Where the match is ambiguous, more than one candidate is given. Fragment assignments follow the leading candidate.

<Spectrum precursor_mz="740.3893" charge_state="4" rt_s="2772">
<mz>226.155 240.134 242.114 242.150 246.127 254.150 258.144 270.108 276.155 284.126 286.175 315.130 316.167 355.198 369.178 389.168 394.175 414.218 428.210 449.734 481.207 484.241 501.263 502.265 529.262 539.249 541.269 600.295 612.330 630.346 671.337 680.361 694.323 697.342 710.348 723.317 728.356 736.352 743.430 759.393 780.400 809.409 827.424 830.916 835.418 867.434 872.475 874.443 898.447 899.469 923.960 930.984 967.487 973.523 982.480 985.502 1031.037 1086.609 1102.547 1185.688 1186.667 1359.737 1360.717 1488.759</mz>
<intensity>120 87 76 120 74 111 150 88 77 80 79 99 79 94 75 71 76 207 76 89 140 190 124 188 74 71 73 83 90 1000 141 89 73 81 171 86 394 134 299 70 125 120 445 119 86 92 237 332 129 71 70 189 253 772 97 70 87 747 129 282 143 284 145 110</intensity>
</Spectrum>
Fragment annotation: 226.16: internal PK; 242.15: internal LQ; 258.14: y2-H2O; 276.16: y2; 286.18: b3; 315.13: internal QDA; 355.20: internal PKE; 389.17: internal STAE; 484.24: internal PKEE; 501.26: a5; 529.26: b5; 600.30: b6; 612.33: y5-H2O; 630.35: y5; 671.34: b7; 680.36: y11^2+; 710.35: b8-H2O; 728.36: b8; 743.43: y6; 780.40: y13^2+; 809.41: b9-H2O; 827.42: b9; 830.92: y14^2+; 872.48: y7; 874.44: y15^2+; 898.45: b10; 930.98: y16^2+; 967.49: b11-H2O; 973.52: y8; 985.50: b11; 1031.04: y18^2+; 1086.61: y9; 1185.69: y10; 1359.74: y11; 1488.76: y12
Best hit: TALQDAAGVASLLSTAEC[Propionamide]VITELPKEEK
Confidence: 90%
Alternative assignments: none found
PTMs: propionamide on C18
Elemental formula: C127H216N32O46S
Calculated mass: 2957.5267 Da
Precursor error: +0.5 ppm
Backbone bonds with an ion: 21 of 27
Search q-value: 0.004
Protein match: Heat shock protein 60 (M514_07906, A0A085NJ31)
Position in protein: 579-606
Species: Trichuris suis
Observed mass: 2957.528 Da

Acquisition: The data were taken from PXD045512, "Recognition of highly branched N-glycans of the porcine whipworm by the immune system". The sample comes from Trichuris suis. Peptides were produced with trypsin as the protease. The spectra were recorded on Q Exactive.